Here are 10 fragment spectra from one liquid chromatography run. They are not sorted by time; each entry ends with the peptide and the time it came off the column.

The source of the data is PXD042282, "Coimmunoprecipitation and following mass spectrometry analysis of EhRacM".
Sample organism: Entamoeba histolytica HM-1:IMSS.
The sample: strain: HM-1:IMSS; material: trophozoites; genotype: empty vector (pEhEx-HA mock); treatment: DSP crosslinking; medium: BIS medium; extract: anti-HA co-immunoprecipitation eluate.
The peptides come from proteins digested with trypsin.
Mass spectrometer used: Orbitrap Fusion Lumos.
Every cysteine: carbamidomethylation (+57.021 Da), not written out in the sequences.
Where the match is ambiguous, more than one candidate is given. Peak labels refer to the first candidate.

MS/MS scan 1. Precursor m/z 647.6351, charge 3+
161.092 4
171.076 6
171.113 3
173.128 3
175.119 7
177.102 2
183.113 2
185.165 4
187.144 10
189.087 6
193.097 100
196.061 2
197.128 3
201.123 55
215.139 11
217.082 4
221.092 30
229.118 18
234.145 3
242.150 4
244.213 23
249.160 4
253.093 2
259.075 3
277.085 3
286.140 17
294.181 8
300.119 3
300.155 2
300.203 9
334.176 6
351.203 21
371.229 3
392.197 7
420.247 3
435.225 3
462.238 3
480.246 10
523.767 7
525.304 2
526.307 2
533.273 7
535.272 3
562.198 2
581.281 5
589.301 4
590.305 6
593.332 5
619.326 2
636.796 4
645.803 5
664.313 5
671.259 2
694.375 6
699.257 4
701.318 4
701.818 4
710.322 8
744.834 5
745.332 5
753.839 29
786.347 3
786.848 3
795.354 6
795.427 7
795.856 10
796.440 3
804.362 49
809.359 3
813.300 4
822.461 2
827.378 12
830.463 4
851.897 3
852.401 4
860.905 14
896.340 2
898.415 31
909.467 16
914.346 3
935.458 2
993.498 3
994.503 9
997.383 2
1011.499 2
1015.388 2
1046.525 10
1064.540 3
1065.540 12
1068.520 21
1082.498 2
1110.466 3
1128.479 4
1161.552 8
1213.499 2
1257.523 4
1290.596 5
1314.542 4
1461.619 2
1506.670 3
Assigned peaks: 294.181 = y2+, 351.203 = y3+, 480.246 = y4+, 593.332 = y5+, 694.375 = y6+, 795.427 = y7+, 909.467 = y8+, 1046.525 = y9+, 523.767 = y9++, 1161.552 = y10+, 581.281 = y10++, 1290.596 = y11+, 645.803 = y11++, 710.322 = y12++, 1506.670 = y13+, 753.839 = y13++, 804.362 = y14++, 860.905 = y15++, 221.092 = b2+, 334.176 = b3+, 435.225 = b4+, 795.856 = b14++, 462.238 = y4-H2O+, 636.796 = y11-H2O++, 701.318 = y12-H2O++, 744.834 = y13-H2O++, 745.332 = y13-NH3++, 795.354 = y14-H2O++, 851.897 = y15-H2O++, 786.848 = b14-H2O++, 193.097 = a2+, 161.092 = internal TS-CO, 171.076 = internal TS-H2O, 187.144 = internal IT-CO, 189.087 = internal TS, 197.128 = internal IT-H2O, 215.139 = internal IT, 217.082 = internal SE, 253.093 = internal DH, 300.155 = internal LEG, 701.818 = y12-H2O++ isotope, 852.401 = y15-H2O++ isotope
Rank 1: GYITSEEDHNTTLEGFK
Estimated probability: 0.99
tR = 52.8 min

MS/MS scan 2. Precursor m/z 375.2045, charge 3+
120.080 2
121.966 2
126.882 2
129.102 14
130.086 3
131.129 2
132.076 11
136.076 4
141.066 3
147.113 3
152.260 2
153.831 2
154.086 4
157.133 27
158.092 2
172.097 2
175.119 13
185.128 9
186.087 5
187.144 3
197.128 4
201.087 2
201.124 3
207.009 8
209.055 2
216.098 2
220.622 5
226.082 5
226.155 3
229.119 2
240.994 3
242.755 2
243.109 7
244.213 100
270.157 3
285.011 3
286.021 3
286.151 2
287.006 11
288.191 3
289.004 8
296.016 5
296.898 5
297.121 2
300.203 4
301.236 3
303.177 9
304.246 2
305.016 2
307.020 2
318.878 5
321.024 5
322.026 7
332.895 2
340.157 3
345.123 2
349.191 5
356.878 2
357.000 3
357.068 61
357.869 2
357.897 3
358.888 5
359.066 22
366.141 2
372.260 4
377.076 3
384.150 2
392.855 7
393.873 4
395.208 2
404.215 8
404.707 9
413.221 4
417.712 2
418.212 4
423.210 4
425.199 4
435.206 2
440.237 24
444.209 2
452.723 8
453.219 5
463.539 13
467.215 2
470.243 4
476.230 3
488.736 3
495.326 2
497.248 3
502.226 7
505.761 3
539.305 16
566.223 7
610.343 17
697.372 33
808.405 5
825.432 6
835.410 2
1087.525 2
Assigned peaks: 175.119 = y1+, 303.177 = y2+, 440.237 = y3+, 220.622 = y3++, 539.305 = y4+, 270.157 = y4++, 610.343 = y5+, 697.372 = y6+, 349.191 = y6++, 825.432 = y7+, 413.221 = y7++, 470.243 = y8++, 505.761 = y9++, 185.128 = b2+, 158.092 = y1-NH3+, 286.151 = y2-NH3+, 423.210 = y3-NH3+, 808.405 = y7-NH3+, 404.215 = y7-H2O++, 404.707 = y7-NH3++, 497.248 = y9-NH3++, 157.133 = a2+
Rank 1: LANQSAVHQR
Estimated probability: 0.99
tR = 16.7 min

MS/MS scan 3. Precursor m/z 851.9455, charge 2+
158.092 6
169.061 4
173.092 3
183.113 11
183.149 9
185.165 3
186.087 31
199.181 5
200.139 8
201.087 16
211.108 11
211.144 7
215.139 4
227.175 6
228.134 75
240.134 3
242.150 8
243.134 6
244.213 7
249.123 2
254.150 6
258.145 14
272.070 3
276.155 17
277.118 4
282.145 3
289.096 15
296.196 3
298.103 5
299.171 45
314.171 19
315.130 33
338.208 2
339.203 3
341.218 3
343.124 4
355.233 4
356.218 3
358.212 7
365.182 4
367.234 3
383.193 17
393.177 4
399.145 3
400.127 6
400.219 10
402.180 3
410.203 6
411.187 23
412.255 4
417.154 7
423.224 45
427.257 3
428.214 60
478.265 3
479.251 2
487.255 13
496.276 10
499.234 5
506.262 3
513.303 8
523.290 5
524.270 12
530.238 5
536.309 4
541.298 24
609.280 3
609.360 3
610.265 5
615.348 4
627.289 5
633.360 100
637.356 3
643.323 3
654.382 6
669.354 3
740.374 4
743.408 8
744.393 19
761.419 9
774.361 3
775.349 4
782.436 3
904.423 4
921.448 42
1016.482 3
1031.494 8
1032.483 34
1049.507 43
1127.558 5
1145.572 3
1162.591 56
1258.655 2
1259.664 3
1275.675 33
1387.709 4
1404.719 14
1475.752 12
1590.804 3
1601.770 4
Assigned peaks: 276.155 = y2+, 423.224 = y3+, 536.309 = y4+, 633.360 = y5+, 761.419 = y6+, 921.448 = y7+, 1049.507 = y8+, 1162.591 = y9+, 1275.675 = y10+, 1404.719 = y11+, 1475.752 = y12+, 228.134 = b2+, 299.171 = b3+, 428.214 = b4+, 541.298 = b5+, 654.382 = b6+, 782.436 = b7+, 258.145 = y2-H2O+, 615.348 = y5-H2O+, 743.408 = y6-H2O+, 744.393 = y6-NH3+, 904.423 = y7-NH3+, 1031.494 = y8-H2O+, 1032.483 = y8-NH3+, 1145.572 = y9-NH3+, 1258.655 = y10-NH3+, 211.108 = b2-NH3+, 282.145 = b3-NH3+, 410.203 = b4-H2O+, 411.187 = b4-NH3+, 523.290 = b5-H2O+, 524.270 = b5-NH3+, 637.356 = b6-NH3+, 200.139 = a2+, 400.219 = a4+, 513.303 = a5+, 158.092 = internal NA-CO, 173.092 = internal AE-CO, 183.149 = internal PI-CO, 186.087 = internal NA, 199.181 = internal LL-CO, 201.087 = internal AE, 211.144 = internal PI, 215.139 = internal EL-CO, 227.175 = internal LL, 242.150 = internal LQ, 243.134 = internal EL, 249.123 = internal FE-CO, 277.118 = internal FE, 289.096 = internal QC, 314.171 = internal AEL, 315.130 = internal NAE, 338.208 = internal ELL-H2O, 339.203 = internal QPI, 355.233 = internal LLQ, 356.218 = internal ELL, 358.212 = internal PIF, 402.180 = internal LQC, 417.154 = internal QCQ, 427.257 = internal AELL, 487.255 = internal PIFE, 499.234 = internal CQPI, 530.238 = internal LQCQ, 1259.664 = y10-NH3+ isotope
Rank 1: INAELLQCQPIFEK
Estimated probability: 0.99
tR = 68.6 min

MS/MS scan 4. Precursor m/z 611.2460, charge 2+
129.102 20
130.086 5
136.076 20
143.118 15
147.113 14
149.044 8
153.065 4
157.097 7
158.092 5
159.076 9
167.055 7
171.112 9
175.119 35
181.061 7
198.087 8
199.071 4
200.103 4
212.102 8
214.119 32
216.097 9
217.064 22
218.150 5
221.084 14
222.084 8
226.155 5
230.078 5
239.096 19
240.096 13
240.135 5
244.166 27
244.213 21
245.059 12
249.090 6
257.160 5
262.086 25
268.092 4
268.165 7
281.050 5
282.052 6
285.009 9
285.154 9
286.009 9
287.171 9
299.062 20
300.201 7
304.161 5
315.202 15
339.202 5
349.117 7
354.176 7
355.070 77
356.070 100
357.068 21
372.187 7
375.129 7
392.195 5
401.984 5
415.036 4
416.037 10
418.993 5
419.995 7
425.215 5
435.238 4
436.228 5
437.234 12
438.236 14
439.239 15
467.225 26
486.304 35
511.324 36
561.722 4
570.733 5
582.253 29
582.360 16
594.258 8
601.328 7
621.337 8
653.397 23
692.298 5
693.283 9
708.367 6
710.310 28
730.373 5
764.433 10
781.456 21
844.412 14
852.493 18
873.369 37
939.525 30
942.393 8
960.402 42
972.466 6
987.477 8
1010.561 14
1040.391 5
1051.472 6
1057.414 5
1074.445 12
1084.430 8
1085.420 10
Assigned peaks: 175.119 = y1+, 304.161 = y2+, 467.225 = y3+, 582.253 = y4+, 710.310 = y5+, 873.369 = y6+, 960.402 = y7+, 1074.445 = y8+, 262.086 = b2+, 349.117 = b3+, 158.092 = y1-NH3+, 692.298 = y5-H2O+, 693.283 = y5-NH3+, 942.393 = y7-H2O+, 1057.414 = y8-NH3+, 198.087 = b2-CH4SO+, 245.059 = b2-NH3+, 136.076 = immonium Y
Rank 1: M[+15.9949]NSYQDYER
Estimated probability: 0.99
tR = 33.5 min

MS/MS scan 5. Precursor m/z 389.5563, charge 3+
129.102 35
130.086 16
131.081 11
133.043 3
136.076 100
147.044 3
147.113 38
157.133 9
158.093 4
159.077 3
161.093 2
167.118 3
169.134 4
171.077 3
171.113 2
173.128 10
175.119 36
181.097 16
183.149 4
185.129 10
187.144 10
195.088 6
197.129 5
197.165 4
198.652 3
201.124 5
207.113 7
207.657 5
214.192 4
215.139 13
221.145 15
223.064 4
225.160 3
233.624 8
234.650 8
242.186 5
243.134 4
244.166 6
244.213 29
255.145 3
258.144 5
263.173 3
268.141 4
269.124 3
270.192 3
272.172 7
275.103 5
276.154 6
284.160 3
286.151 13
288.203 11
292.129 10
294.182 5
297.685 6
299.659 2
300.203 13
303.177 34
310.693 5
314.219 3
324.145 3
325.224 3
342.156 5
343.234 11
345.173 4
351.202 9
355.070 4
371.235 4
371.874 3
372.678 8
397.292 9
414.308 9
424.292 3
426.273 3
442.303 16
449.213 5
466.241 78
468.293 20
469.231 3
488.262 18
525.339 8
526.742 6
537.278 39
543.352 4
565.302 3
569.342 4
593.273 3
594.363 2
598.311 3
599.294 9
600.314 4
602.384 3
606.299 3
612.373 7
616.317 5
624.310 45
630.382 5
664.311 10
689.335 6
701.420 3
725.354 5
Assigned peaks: 175.119 = y1+, 303.177 = y2+, 466.241 = y3+, 233.624 = y3++, 537.278 = y4+, 624.310 = y5+, 725.354 = y6+, 242.186 = b2+, 343.234 = b3+, 442.303 = b4+, 543.352 = b5+, 630.382 = b6+, 701.420 = b7+, 158.093 = y1-NH3+, 286.151 = y2-NH3+, 449.213 = y3-NH3+, 606.299 = y5-H2O+, 225.160 = b2-NH3+, 325.224 = b3-H2O+, 424.292 = b4-H2O+, 525.339 = b5-H2O+, 263.173 = b5-H2O++, 612.373 = b6-H2O+, 488.262 = b9-NH3++, 214.192 = a2+, 414.308 = a4+, 602.384 = a6+, 131.081 = internal SA-CO, 159.077 = internal SA, 173.128 = internal TV-CO, 187.144 = internal IT-CO, 197.129 = internal IT-H2O, 201.124 = internal TV, 215.139 = internal IT, 292.129 = internal YQ, 136.076 = immonium Y
Rank 1: KITVTSAYQR
Estimated probability: 0.99
tR = 32.8 min

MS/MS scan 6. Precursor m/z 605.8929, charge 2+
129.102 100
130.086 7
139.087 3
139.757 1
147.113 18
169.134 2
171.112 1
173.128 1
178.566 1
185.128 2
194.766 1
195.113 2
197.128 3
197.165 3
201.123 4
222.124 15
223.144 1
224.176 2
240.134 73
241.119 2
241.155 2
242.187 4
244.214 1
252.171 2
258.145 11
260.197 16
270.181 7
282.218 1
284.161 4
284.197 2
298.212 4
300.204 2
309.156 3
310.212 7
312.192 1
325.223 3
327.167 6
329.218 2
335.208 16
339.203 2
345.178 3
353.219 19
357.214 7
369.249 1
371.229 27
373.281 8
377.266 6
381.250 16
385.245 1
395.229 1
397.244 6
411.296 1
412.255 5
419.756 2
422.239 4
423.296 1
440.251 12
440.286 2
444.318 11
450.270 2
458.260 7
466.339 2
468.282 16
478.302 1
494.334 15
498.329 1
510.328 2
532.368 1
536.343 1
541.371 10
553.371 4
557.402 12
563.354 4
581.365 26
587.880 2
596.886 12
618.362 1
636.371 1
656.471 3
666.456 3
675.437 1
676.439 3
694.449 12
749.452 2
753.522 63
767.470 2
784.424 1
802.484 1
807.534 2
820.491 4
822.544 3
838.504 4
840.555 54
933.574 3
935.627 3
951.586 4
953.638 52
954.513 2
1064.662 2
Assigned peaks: 147.113 = y1+, 260.197 = y2+, 373.281 = y3+, 444.318 = y4+, 557.402 = y5+, 656.471 = y6+, 753.522 = y7+, 377.266 = y7++, 840.555 = y8+, 953.638 = y9+, 541.371 = y10++, 258.145 = b2+, 371.229 = b3+, 458.260 = b4+, 767.470 = b7+, 838.504 = b8+, 419.756 = b8++, 951.586 = b9+, 1064.662 = b10+, 129.102 = y1-H2O+, 130.086 = y1-NH3+, 242.187 = y2-H2O+, 822.544 = y8-H2O+, 935.627 = y9-H2O+, 532.368 = y10-H2O++, 240.134 = b2-H2O+, 241.119 = b2-NH3+, 353.219 = b3-H2O+, 440.251 = b4-H2O+, 636.371 = b6-H2O+, 749.452 = b7-H2O+, 820.491 = b8-H2O+, 933.574 = b9-H2O+, 596.886 = precursor-H2O++, 169.134 = internal PV-CO, 173.128 = internal LS-CO, 185.128 = internal LA, 197.128 = internal PV, 201.123 = internal LS, 284.161 = internal SPV, 284.197 = internal VLA, 298.212 = internal LAI, 310.212 = internal PVL, 329.218 = internal KLS, 381.250 = internal PVLA, 397.244 = internal LSPV, 411.296 = internal LAIL, 494.334 = internal PVLAI
Rank 1: EKLSPVLAILK
Estimated probability: 0.99
tR = 66.6 min

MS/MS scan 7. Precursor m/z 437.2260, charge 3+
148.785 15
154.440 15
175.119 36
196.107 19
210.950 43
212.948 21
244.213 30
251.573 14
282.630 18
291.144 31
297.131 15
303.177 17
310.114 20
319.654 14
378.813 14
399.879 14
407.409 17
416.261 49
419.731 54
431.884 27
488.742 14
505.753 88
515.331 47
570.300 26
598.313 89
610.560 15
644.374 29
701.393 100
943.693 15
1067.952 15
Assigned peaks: 175.119 = y1+, 303.177 = y2+, 416.261 = y3+, 515.331 = y4+, 644.374 = y5+, 701.393 = y6+, 419.731 = y7++, 505.753 = y9++, 598.313 = y11++, 310.114 = internal GDH
Rank 1: NGKGDHGEVLQR
Estimated probability: 0.99
tR = 17.7 min

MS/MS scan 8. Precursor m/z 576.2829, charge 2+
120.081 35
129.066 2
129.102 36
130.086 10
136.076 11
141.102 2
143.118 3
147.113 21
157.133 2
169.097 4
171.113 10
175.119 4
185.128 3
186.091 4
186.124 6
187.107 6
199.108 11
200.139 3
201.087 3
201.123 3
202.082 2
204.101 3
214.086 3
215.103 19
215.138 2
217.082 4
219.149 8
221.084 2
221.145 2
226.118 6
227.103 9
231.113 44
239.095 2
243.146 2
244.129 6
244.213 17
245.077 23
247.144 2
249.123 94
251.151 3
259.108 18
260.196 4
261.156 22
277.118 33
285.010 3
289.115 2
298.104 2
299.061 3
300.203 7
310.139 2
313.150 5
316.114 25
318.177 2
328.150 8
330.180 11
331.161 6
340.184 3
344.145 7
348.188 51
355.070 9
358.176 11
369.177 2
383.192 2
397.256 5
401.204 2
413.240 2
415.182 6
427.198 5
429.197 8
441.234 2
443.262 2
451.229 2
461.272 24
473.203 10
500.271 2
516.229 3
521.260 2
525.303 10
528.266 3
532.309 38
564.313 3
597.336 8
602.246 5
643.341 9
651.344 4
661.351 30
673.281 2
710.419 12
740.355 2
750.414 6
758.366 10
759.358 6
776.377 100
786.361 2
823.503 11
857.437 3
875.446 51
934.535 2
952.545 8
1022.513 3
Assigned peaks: 147.113 = y1+, 261.156 = y2+, 348.188 = y3+, 461.272 = y4+, 532.309 = y5+, 661.351 = y6+, 776.377 = y7+, 875.446 = y8+, 1022.513 = y9+, 277.118 = b2+, 129.102 = y1-H2O+, 130.086 = y1-NH3+, 243.146 = y2-H2O+, 244.129 = y2-NH3+, 330.180 = y3-H2O+, 331.161 = y3-NH3+, 443.262 = y4-H2O+, 643.341 = y6-H2O+, 758.366 = y7-H2O+, 759.358 = y7-NH3+, 857.437 = y8-H2O+, 259.108 = b2-H2O+, 358.176 = b3-H2O+, 473.203 = b4-H2O+, 602.246 = b5-H2O+, 673.281 = b6-H2O+, 786.361 = b7-H2O+, 249.123 = a2+, 157.133 = internal AL-CO, 185.128 = internal AL, 187.107 = internal VD-CO, 201.087 = internal EA, 201.123 = internal LS, 202.082 = internal SN, 215.103 = internal VD, 217.082 = internal DE-CO, 219.149 = internal FV-CO, 245.077 = internal DE, 247.144 = internal FV, 298.104 = internal DEA-H2O, 316.114 = internal DEA, 344.145 = internal VDE, 401.204 = internal EALS, 415.182 = internal VDEA, 429.197 = internal DEAL, 120.081 = immonium F
Rank 1: EFVDEALSNK
Estimated probability: 0.99
Another precursor seems to contribute: TPEILAEHLK [z=2] - 199.108 = b2+, 260.196 = y2+, 328.150 = b3+, 397.256 = y3+, 441.234 = b4+, 597.336 = y5+, 710.419 = y6+, 823.503 = y7+, 952.545 = y8+
tR = 49.3 min

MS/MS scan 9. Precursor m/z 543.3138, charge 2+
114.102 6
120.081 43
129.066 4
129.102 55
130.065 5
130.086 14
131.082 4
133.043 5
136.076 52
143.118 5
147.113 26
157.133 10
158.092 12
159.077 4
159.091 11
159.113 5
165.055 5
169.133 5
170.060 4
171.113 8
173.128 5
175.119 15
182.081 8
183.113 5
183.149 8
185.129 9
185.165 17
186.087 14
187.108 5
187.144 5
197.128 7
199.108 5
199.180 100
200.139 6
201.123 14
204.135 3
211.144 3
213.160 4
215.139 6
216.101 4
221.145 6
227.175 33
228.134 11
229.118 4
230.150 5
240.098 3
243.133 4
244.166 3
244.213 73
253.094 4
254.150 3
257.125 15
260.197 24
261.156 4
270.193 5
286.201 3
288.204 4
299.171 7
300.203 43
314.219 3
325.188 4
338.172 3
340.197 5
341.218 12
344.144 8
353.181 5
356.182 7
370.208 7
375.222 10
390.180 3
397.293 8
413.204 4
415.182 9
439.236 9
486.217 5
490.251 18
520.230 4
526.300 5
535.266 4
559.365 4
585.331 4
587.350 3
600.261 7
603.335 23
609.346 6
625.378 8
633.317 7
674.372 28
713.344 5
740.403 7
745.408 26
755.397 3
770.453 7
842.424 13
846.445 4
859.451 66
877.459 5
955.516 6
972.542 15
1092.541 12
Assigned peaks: 147.113 = y1+, 260.197 = y2+, 375.222 = y3+, 490.251 = y4+, 603.335 = y5+, 674.372 = y6+, 745.408 = y7+, 859.451 = y8+, 972.542 = y9+, 227.175 = b2+, 341.218 = b3+, 129.102 = y1-H2O+, 130.086 = y1-NH3+, 842.424 = y8-NH3+, 955.516 = y9-NH3+, 199.180 = a2+, 257.125 = internal NAA, 299.171 = internal LNA, 344.144 = internal IDD, 370.208 = internal LNAA, 415.182 = internal AIDD
Rank 1: LLNAAIDDLK
Estimated probability: 0.99
tR = 59.2 min

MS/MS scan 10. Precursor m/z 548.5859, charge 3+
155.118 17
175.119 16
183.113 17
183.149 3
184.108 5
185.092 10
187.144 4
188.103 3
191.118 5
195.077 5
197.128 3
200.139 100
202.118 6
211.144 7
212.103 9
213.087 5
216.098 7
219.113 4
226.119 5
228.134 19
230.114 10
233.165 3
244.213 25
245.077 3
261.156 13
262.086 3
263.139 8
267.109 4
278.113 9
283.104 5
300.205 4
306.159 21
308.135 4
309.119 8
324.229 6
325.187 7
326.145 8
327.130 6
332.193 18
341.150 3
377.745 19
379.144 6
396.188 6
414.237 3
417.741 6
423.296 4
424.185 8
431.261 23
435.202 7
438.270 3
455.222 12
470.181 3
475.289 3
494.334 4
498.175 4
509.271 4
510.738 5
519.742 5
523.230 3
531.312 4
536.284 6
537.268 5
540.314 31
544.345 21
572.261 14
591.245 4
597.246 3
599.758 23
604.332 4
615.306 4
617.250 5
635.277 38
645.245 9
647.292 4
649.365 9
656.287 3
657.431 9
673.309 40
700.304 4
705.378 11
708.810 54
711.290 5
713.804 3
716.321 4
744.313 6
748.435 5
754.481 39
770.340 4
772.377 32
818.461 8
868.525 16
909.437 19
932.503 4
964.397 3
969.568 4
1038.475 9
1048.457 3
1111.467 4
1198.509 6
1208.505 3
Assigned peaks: 175.119 = y1+, 306.159 = y2+, 435.202 = y3+, 572.261 = y4+, 673.309 = y5+, 772.377 = y6+, 909.437 = y7+, 455.222 = y7++, 1038.475 = y8+, 519.742 = y8++, 1198.509 = y9+, 599.758 = y9++, 635.277 = y10++, 708.810 = y11++, 228.134 = b2+, 656.287 = y5-NH3+, 510.738 = y8-H2O++, 591.245 = y9-NH3++, 700.304 = y11-NH3++, 200.139 = a2+, 191.118 = internal FA-CO, 219.113 = internal FA, 267.109 = internal EH, 379.144 = internal FAC, 498.175 = internal ACEH
Rank 1: NIFACEHVTHEMR
Estimated probability: 0.99
Another precursor seems to contribute: QTNPLIVANK [z=2] - 230.114 = b2+, 261.156 = y2+, 332.193 = y3+, 431.261 = y4+, 544.345 = y5+, 657.431 = y6+, 754.481 = y7+, 868.525 = y8+, 969.568 = y9+
tR = 43.0 min